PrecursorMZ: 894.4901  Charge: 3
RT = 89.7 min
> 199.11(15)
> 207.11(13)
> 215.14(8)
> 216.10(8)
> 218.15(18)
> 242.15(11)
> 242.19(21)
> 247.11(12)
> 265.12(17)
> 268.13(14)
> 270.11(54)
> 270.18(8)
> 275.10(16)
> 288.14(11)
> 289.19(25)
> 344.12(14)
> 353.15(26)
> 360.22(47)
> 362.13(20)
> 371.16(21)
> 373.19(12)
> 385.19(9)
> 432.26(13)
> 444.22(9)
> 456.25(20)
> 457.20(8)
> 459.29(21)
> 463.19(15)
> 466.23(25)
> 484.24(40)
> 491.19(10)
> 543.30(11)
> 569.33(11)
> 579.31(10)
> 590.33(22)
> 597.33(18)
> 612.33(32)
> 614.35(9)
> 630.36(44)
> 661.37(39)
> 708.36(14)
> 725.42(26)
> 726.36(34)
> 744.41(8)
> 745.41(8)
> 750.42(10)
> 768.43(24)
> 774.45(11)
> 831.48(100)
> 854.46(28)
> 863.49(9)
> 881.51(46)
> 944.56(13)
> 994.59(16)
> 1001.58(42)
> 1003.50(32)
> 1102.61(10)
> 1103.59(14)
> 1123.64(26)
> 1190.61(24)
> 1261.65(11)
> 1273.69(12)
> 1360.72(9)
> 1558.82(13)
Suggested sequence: GVLKPGDTIIEPTSGNTGIGLAMVAAAK (0.99)
Elemental formula: C117H201N31O38S
Error: +0.6 ppm
Intensity explained: 54%
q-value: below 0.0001
Source protein: Cysteine synthase (cysK, A0A0B6AH14)
Species: Priestia megaterium
Order taken from the database: G1-L3, K4-T8, P12-T13, G15-T17, A27-K28
Marked peaks: 199.11 (int PT), 215.14 (int TI), 216.10 (int NT), 218.15 (y(2)), 242.15 (int GLA), 242.19 (a(3)), 270.11 (int PGD), 270.18 (b(3)), 289.19 (y(3)), 360.22 (y(4)), 371.16 (int PGDT), 373.19 (int GLAM), 459.29 (y(5)), 484.24 (int PGDTI), 543.30 (y(12)-NH3^2), 590.33 (y(6)), 661.37 (y(7)), 768.43 (b(8)), 774.45 (y(8)), 831.48 (y(9)), 863.49 (b(9)-H2O), 881.51 (b(9)), 944.56 (y(10)), 994.59 (b(10)), 1001.58 (y(11)), 1123.64 (b(11)), 1273.69 (y(14)), 1360.72 (y(15)), 1558.82 (y(17))

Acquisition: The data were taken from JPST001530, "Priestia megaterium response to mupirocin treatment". Sample origin: Priestia megaterium NBRC 15308 = ATCC 14581. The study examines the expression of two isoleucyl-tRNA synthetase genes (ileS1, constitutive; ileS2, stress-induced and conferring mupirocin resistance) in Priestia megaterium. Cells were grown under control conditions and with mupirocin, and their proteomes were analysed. Recorded for this sample: strain: NBRC 15308 (ATCC 14581). Cleavage enzyme: trypsin. The instrument in this experiment was Q Exactive.